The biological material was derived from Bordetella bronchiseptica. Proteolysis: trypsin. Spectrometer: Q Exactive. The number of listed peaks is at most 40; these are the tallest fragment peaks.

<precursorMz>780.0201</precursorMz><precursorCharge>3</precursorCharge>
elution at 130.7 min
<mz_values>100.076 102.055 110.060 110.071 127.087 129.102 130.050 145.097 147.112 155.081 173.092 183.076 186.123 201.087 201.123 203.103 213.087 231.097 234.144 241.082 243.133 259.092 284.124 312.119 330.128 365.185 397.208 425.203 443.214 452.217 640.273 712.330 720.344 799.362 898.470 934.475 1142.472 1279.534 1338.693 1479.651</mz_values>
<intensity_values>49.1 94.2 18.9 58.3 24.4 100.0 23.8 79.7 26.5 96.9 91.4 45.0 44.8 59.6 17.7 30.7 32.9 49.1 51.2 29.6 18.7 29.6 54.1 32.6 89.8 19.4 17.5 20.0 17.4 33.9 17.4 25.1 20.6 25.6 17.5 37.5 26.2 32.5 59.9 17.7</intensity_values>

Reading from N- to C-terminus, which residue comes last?
Lysine, symbol K.

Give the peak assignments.
147.112 [y1 +K]; 234.144 [y2 +S]; 365.185 [y3 +M]; 452.217 [y4 +S]; 712.330 [y6 +PY]; 799.362 [y7 +S]; 1142.472 [y10 +NND]; 1279.534 [y11 +H]; 640.273 [y11++]; 1479.651 [y13 +SL]; 173.092 [b2 +AT]; 129.102 [y1-H2O]; 155.081 [b2-H2O]; 284.124 [b3-H2O]; 145.097 [a2]; 201.123 [internal-SL]; 203.103 [internal-TE-CO]; 213.087 [internal-TE-H2O]; 231.097 [internal-TE]; 241.082 [internal-EE-H2O]; 259.092 [internal-EE]; 102.055 [imm. E]; 110.071 [imm. H]

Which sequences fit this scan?
1. ATEETDIVSLHNNDSPYSMSK (prob. 99%)
Likely interfering peptide: EAEIVAEAGKPGHITIATNMAGR/3 at m/z 779.40, with 201.087 [b2]; 330.128 [b3]; 443.214 [b4]; 720.344 [y7]; 934.475 [y9]; 1338.693 [y13]